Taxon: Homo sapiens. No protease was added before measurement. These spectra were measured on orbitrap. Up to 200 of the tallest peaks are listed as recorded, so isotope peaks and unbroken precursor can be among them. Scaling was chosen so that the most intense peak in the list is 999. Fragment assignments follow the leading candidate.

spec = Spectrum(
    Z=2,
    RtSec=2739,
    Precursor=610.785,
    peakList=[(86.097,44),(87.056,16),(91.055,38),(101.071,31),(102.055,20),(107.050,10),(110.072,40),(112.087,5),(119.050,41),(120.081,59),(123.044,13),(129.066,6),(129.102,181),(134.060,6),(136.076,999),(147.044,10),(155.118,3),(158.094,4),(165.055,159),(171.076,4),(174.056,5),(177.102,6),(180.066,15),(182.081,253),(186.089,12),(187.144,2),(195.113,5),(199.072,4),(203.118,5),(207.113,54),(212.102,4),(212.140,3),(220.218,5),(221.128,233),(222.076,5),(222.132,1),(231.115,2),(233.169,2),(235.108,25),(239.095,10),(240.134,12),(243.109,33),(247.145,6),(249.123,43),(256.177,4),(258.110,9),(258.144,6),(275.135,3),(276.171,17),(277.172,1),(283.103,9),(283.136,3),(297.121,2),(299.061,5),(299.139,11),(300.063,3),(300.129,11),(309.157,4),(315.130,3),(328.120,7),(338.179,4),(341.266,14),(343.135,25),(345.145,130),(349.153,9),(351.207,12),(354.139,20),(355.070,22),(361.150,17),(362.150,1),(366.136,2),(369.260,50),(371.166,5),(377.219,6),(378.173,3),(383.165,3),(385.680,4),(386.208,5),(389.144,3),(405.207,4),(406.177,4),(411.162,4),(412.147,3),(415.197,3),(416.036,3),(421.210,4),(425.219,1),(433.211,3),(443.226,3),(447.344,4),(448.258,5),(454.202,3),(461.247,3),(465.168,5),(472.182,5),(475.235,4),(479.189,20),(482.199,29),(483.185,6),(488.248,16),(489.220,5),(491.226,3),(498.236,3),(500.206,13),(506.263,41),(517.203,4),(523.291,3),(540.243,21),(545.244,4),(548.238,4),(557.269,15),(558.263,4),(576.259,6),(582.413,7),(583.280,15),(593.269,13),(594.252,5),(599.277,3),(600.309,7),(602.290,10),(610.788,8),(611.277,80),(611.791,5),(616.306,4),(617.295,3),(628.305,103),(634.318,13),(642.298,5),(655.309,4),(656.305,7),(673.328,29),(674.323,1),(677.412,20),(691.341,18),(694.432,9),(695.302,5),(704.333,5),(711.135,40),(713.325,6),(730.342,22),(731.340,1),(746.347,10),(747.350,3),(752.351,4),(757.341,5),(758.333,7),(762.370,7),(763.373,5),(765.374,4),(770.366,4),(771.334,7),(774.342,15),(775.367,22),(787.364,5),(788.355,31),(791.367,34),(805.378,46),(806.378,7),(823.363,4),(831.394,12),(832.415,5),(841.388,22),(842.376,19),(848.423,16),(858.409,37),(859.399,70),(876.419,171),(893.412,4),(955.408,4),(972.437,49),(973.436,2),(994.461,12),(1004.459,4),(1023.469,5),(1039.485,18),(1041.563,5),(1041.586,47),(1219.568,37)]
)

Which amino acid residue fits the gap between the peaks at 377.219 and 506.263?
The residue mass of glutamate (E) is 129.043, which matches the gap of 129.044.

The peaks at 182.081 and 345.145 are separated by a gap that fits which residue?
The gap is 163.064, which matches tyrosine (Y), residue mass 163.063.

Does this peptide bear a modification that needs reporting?
No modifications to list.

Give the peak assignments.
182.081  y1+
345.145  y2+
972.437  y8+
249.123  b2+
377.219  b3+
506.263  b4+
634.318  b5+
691.341  b6+
805.378  b7+
876.419  b8+
1039.485  b9+
955.408  y8-NH3+
231.115  b2-H2O+
488.248  b4-H2O+
616.306  b5-H2O+
617.295  b5-NH3+
673.328  b6-H2O+
788.355  b7-NH3+
858.409  b8-H2O+
859.399  b8-NH3+
221.128  a2+
848.423  a8+
158.094  internal QG-CO
186.089  internal QG
207.113  internal AY-CO
235.108  internal AY
240.134  internal KE-H2O
243.109  internal GNA
258.110  internal EQ
258.144  internal KE
276.171  internal FK
297.121  internal EQG-H2O
300.129  internal QGN
315.130  internal EQG
349.153  internal NAY
371.166  internal QGNA
443.226  internal KEQG
87.056  imm N
101.071  imm Q
102.055  imm E
120.081  imm F
136.076  imm Y
222.132  a2+ isotope
277.172  internal FK isotope
806.378  b7+ isotope
973.436  y8+ isotope

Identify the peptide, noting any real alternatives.
TFKEQGNAYY (0.99)

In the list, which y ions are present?
y1, y2 and y8.

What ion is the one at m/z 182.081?
The m/z 182.081 peak is y1+, meaning the last residue (Y), charge 1+.

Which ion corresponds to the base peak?
The peak at m/z 136.076 belongs to imm Y, i.e. the immonium ion of tyrosine.